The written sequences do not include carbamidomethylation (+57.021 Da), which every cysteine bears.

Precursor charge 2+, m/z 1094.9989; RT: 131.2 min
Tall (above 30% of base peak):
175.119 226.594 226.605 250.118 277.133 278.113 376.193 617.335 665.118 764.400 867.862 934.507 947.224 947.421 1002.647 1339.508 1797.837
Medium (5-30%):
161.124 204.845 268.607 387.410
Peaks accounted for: y1 = 175.119, y3 = 376.193, y5 = 617.335, y6 = 764.400, y8 = 934.507, y16 = 1797.837, b2 = 278.113, a2 = 250.118
Proposed peptide: NYNPGDQSTDYGIFQINSR (90%)
Modifications: none; Formula: C94H137N27O34; Theoretical neutral mass: 2187.9821 Da; Explained intensity: 47%; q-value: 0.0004; Observed mass: 2187.983 Da

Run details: The origin of the sample is Rattus norvegicus. Experimental condition: strain: Wistar; material: cerebrospinal fluid extracellular vesicles; extract: size-exclusion EV isolation, RIPA lysis, tryptic digest. The digesting enzyme was trypsin. Measured on Q Exactive HF-X.